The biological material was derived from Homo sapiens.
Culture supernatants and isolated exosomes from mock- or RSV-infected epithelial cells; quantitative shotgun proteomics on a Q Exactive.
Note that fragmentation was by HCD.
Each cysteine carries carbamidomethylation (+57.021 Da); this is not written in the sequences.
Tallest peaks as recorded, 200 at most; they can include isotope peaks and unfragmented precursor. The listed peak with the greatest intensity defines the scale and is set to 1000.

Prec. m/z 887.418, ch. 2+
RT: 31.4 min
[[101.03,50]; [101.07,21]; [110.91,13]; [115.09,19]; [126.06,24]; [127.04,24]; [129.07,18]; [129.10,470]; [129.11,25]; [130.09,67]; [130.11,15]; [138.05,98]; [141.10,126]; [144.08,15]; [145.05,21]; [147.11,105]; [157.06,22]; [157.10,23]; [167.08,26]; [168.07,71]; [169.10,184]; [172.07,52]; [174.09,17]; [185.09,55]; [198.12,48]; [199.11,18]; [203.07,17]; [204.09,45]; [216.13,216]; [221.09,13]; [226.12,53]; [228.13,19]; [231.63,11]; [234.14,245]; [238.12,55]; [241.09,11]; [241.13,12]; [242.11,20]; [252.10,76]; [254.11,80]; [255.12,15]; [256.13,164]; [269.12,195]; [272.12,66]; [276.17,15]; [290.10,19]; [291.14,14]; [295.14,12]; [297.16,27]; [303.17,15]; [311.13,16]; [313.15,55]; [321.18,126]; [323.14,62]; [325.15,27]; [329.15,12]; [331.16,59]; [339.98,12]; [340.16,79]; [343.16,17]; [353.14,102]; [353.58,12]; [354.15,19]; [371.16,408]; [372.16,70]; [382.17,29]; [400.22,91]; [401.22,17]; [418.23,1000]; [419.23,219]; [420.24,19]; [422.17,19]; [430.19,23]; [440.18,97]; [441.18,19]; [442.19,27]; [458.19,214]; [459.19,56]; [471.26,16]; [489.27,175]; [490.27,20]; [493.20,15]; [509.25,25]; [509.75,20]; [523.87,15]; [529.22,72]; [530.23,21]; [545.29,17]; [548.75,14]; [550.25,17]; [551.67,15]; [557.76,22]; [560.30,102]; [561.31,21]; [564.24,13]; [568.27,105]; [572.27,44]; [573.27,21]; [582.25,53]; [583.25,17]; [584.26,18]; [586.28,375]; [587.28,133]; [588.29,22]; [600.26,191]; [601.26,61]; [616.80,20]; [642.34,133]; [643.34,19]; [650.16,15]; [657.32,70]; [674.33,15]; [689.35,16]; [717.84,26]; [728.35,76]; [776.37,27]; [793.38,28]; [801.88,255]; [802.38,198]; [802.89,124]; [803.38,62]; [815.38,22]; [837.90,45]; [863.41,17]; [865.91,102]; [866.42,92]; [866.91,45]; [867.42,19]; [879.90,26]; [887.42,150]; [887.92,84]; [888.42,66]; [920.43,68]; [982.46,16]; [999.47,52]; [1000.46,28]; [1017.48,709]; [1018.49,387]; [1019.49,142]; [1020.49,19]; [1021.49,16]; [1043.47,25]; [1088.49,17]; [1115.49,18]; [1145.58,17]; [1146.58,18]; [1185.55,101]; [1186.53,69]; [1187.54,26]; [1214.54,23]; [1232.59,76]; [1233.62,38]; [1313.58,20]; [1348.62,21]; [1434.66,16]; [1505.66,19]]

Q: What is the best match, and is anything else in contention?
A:
- (carb)-GAPASDSKPGSSEAAPSSK, probability 99%

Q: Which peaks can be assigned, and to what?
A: 147.11 y1+, 234.14 y2+, 321.18 y3+, 418.23 y4+, 489.27 y5+, 560.30 y6+, 689.35 y7+, 776.37 y8+, 863.41 y9+, 920.43 y10+, 1017.48 y11+, 509.25 y11++, 1145.58 y12+, 1232.59 y13+, 616.80 y13++, 674.33 y14++, 1434.66 y15+, 717.84 y15++, 801.88 y17++, 101.03 b1+, 172.07 b2+, 269.12 b3+, 340.16 b4+, 1214.54 b13+, 129.10 y1-H2O+, 130.09 y1-NH3+, 216.13 y2-H2O+, 303.17 y3-H2O+, 400.22 y4-H2O+, 471.26 y5-H2O+, 999.47 y11-H2O+, 1000.46 y11-NH3+, 793.38 y17-NH3++, 144.08 a2+, 241.13 a3+, 1186.53 a13+, 887.42 p++, 141.10 internal-AP-CO, 157.10 internal-PS-CO, 167.08 internal-PS-H2O, 169.10 internal-AP, 185.09 internal-PS, 203.07 internal-SD, 238.12 internal-PAS-H2O, 242.11 internal-PGS, 254.11 internal-EAA-H2O, 256.13 internal-PAS, 272.12 internal-EAA, 290.10 internal-SDS, 313.15 internal-DSK-H2O, 329.15 internal-PGSS, 331.16 internal-DSK, 343.16 internal-APSS, 371.16 internal-PASD, 458.19 internal-PASDS, 529.22 internal-PGSSEA, 586.28 internal-PASDSK, 130.11 y1-H2O+ iso1, 255.12 internal-EAA-H2O iso1, 372.16 internal-PASD iso1, 401.22 y4-H2O+ iso1, 419.23 y4+ iso1, 420.24 y4+ iso2, 459.19 internal-PASDS iso1, 490.27 y5+ iso1, 509.75 y11++ iso1, 530.23 internal-PGSSEA iso1, 561.31 y6+ iso1, 587.28 internal-PASDSK iso1, 588.29 internal-PASDSK iso2, 802.38 y17++ iso1, 802.89 y17++ iso2, 803.38 y17++ iso3, 887.92 p++ iso1, 888.42 p++ iso2, 1018.49 y11+ iso1, 1019.49 y11+ iso2, 1020.49 y11+ iso3, 1146.58 y12+ iso1

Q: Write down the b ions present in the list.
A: b1, b2, b3, b4 and b13.

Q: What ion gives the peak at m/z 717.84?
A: mz=717.84; ion=y15++; description=the last 15 residues (SDSKPGSSEAAPSSK), charge 2+

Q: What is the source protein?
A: Brain acid soluble protein 1 (BASP1, P80723), residues 166 to 184.

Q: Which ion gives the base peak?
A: At m/z 418.23: y4+, corresponding to the last 4 residues (PSSK), charge 1+.